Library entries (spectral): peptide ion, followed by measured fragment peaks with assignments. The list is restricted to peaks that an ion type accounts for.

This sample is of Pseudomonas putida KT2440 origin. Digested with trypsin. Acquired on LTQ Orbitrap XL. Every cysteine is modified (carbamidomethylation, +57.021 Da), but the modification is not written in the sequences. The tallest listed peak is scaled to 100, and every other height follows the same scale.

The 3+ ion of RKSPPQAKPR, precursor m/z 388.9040
* add_peak(84.082, 15) (imm. K-17)
* add_peak(226.144, 17) (b4-18^2+)
* add_peak(235.148, 74) (b4^2+)
* add_peak(272.173, 52) (y2)
* add_peak(283.676, 9) (b5^2+)
* add_peak(372.236, 10) (b3)
* add_peak(383.229, 66) (b7^2+)
* add_peak(397.241, 15) (y7^2+)
* add_peak(400.270, 16) (y3)
* add_peak(471.305, 100) (y4)
* add_peak(582.340, 23) (y5-17)
* add_peak(599.365, 33) (y5)
* add_peak(696.418, 27) (y6)
Conf.: almost certain